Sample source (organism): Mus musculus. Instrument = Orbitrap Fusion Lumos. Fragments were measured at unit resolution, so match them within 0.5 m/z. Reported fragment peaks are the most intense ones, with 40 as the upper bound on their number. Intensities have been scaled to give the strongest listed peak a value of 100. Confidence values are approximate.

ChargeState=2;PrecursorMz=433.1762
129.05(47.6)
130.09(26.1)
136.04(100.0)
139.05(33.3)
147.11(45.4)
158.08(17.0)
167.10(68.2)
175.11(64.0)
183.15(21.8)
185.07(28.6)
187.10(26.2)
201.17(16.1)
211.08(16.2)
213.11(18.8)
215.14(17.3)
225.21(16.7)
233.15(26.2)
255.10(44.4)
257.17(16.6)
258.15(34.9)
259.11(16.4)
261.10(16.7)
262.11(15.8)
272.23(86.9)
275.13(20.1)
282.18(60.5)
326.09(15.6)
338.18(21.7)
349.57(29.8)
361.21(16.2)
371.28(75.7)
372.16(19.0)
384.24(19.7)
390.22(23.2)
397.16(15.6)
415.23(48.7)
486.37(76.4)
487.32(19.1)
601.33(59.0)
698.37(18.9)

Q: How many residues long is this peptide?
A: The peptide is 7 residues long.

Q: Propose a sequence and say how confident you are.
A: S(+79.97)PDDVPR [firm]

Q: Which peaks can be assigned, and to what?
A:
| m/z | ion |
|---|---|
| 158.08 | y1-NH3 |
| 167.10 | b2-H3PO4 |
| 175.11 | y1 |
| 272.23 | y2 |
| 282.18 | b3-H3PO4 |
| 371.28 | y3 |
| 372.16 | y3 iso1 |
| 384.24 | precursor-H3PO4++ |
| 397.16 | b4-H3PO4 |
| 486.37 | y4 |
| 487.32 | y4 iso1 |
| 601.33 | y5 |
| 698.37 | y6 |

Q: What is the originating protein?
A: Neuroligin 4-like (Nlgn4l, B0F2B4), residues 880 to 886.

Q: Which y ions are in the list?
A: y1, y2, y3, y4, y5 and y6.

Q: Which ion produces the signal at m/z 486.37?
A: The ion at m/z 486.37 is y4, corresponding to the last 4 residues (DVPR), charge 1+.